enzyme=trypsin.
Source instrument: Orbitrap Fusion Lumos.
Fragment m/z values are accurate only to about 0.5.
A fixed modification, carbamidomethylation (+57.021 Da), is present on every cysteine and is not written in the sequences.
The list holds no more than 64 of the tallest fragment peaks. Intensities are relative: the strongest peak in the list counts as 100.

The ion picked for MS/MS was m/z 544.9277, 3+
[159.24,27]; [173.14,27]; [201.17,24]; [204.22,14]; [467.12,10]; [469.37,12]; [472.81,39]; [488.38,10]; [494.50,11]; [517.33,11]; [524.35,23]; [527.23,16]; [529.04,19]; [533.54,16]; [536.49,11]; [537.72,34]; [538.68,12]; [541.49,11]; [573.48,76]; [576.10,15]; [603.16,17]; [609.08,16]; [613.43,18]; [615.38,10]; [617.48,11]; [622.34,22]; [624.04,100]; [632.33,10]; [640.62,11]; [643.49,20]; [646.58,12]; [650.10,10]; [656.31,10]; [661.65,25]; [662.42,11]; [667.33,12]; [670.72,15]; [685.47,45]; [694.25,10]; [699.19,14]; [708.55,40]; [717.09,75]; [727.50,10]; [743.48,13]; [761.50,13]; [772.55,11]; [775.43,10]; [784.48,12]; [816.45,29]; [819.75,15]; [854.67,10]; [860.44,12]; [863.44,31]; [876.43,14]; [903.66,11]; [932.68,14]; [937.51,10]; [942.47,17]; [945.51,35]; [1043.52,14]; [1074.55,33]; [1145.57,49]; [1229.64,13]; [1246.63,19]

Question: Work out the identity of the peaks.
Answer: {"y2": 204.22, "y6": 685.47, "y7": 816.45, "y8": 945.51, "y9": 1074.55, "y9^2": 537.72, "y10": 1145.57, "y10^2": 573.48, "y11": 1246.63, "y11^2": 624.04, "y12^2": 717.09, "b2": 201.17, "b4": 488.38, "y11-NH3": 1229.64, "y13-H2O^2": 772.55, "a2": 173.14, "imm(W)": 159.24}

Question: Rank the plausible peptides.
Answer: AEWTAEEMPRLDGK [99%]

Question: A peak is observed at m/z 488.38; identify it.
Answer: It is b4 at m/z 488.38: the first 4 residues (AEWT), charge 1+.